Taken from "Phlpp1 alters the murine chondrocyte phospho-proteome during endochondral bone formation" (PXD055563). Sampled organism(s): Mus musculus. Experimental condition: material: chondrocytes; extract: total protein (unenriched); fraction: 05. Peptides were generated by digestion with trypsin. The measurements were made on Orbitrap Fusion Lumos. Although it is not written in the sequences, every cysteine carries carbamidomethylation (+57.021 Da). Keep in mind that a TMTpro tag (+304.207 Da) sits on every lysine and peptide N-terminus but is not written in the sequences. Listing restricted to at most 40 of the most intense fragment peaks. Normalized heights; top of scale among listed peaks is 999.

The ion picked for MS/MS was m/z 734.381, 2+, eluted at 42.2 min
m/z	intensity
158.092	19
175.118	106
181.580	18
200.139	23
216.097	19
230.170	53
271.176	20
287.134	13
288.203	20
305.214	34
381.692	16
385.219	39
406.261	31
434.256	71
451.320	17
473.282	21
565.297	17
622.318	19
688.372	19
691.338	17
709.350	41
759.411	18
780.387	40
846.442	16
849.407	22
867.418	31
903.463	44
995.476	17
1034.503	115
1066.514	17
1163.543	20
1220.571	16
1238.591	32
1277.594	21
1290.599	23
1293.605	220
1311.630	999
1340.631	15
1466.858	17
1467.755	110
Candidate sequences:
* EMGSASQANIR (0.99)
Formula: C53[13C]7H103N17[15N]2O21S; Theoretical neutral mass: 1466.7472 Da; Backbone bonds with an ion: 10 of 10; Protein match: HEAT repeat-containing protein 1 (Heatr1, G3X9B1); Residues: 1794-1804; Measured neutral mass: 1466.747 Da; Residues the ladder does not order: none
Fragment assignments: 175.118 y(1), 288.203 y(2), 473.282 y(4), 688.372 y(6), 759.411 y(7), 846.442 y(8), 903.463 y(9), 1034.503 y(10), 434.256 b(1), 565.297 b(2), 622.318 b(3), 709.350 b(4), 780.387 b(5), 867.418 b(6), 995.476 b(7), 1066.514 b(8), 158.092 y(1)-NH3, 271.176 y(2)-NH3, 385.219 y(3)-NH3, 691.338 b(4)-H2O, 849.407 b(6)-H2O, 406.261 a(1), 1467.755 prec, 216.097 int GSA, 287.134 int ASQ, 305.214 intact tag